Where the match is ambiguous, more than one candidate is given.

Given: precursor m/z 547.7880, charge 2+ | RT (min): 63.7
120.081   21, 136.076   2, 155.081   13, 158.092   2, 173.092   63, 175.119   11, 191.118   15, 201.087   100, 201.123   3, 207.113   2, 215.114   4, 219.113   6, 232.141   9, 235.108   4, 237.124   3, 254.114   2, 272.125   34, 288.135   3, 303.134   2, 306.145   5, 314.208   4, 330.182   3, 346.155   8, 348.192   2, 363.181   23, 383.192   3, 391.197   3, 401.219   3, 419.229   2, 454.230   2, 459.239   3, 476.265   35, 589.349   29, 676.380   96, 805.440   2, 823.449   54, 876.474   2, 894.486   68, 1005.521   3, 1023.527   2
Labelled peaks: [(175.119, "y1"), (232.141, "y2"), (363.181, "y3"), (476.265, "y4"), (589.349, "y5"), (676.380, "y6"), (823.449, "y7"), (894.486, "y8"), (1023.527, "y9"), (201.087, "b2"), (272.125, "b3"), (158.092, "y1-NH3"), (215.114, "y2-NH3"), (346.155, "y3-NH3"), (459.239, "y4-NH3"), (330.182, "y6-NH3++"), (805.440, "y7-H2O"), (876.474, "y8-H2O"), (1005.521, "y9-H2O"), (254.114, "b3-H2O"), (173.092, "a2"), (191.118, "internal AF-CO"), (201.123, "internal SL"), (207.113, "internal FS-CO"), (219.113, "internal AF"), (235.108, "internal FS"), (288.135, "internal AFS-H2O"), (306.145, "internal AFS"), (314.208, "internal SLI"), (348.192, "internal FSL"), (419.229, "internal AFSL"), (120.081, "imm F")]
Shortlist:
#1 AEAFSLIMGR (99%)
PTMs: none
Error: +2.2 ppm
Neutral mass: 1093.561 Da
Order taken from the database: none

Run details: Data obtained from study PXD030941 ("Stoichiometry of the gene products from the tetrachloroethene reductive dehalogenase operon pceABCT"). The biological source of the sample is Dehalobacter restrictus. Proteins were proteolysed with trypsin. MS/MS on Orbitrap Exploris 480, fragmentation by HCD.